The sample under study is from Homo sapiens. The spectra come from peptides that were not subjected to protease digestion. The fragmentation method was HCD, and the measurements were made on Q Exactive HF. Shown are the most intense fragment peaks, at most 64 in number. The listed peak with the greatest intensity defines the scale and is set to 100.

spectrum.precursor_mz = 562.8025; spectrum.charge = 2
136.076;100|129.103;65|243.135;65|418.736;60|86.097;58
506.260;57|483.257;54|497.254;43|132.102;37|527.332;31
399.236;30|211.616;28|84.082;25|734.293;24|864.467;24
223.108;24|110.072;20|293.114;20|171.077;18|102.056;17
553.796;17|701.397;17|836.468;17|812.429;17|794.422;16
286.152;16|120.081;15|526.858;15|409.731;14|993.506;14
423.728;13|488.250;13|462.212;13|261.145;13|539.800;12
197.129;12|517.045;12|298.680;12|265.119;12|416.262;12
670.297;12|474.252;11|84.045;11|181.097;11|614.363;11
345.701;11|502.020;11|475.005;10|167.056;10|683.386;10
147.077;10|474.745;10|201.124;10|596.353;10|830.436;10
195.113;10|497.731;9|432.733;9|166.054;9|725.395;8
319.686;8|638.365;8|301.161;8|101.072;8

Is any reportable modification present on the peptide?
Modifications to report: none.

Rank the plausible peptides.
1) RELKSSYEL (confident, 99%)

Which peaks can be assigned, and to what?
E-H2O immonium	84.045
K-NH3 immonium	84.082
L/I immonium	86.097
E immonium	102.056
y_1	132.102
Y immonium	136.076
y_2-H2O	243.135
y_2	261.145
internal-YE-CO	265.119
b_2	286.152
internal-YE	293.114
b_5-H2O^2+	298.680
b_3	399.236
b_7-H2O^2+	423.728
b_7^2+	432.733
b_8-H2O^2+	488.250
b_8^2+	497.254
b_4	527.332
parent-H2O^2+	553.796
b_5-H2O	596.353
b_5	614.363
b_6-H2O	683.386
b_6	701.397
a_7	836.468
b_7	864.467
b_8	993.506